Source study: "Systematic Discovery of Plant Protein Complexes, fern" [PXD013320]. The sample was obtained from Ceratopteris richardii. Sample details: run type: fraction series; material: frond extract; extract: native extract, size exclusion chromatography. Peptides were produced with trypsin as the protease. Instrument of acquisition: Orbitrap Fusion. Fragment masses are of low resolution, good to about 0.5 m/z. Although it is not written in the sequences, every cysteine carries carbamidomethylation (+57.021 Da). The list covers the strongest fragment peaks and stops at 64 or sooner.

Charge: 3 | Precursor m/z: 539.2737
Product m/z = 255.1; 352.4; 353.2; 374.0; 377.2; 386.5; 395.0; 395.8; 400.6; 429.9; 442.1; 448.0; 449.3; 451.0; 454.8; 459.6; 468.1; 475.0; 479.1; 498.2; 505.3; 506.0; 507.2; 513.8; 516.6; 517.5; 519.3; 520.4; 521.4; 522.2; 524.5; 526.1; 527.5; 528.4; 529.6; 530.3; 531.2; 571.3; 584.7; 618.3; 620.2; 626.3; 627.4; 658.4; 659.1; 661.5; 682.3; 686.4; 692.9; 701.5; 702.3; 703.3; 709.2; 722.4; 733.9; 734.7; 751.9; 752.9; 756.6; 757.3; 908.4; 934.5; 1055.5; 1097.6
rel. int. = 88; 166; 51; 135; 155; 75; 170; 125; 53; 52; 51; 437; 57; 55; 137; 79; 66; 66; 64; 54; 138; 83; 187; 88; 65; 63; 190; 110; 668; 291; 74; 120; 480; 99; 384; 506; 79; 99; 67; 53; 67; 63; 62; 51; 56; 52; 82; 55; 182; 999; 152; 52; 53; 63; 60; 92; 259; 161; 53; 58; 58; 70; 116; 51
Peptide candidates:
#1 ITSVHPSPDYAATTR - 0.99
Modified residues: none; Elemental formula: C70H110N20O24; Calculated monoisotopic mass: 1614.8002 Da; Intensity explained: 27%; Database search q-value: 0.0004; Order not fixed by the main ion series: S3-S7, P8-D9, T13-R15
Matched peaks: y3 = 377.2, y5 = 519.3, y6 = 682.3, y13^2 = 701.5, y14^2 = 751.9, b7 = 722.4, b9 = 934.5, b10 = 1097.6, b11^2 = 584.7, b12^2 = 620.2, y8^2 or y4 = 448.0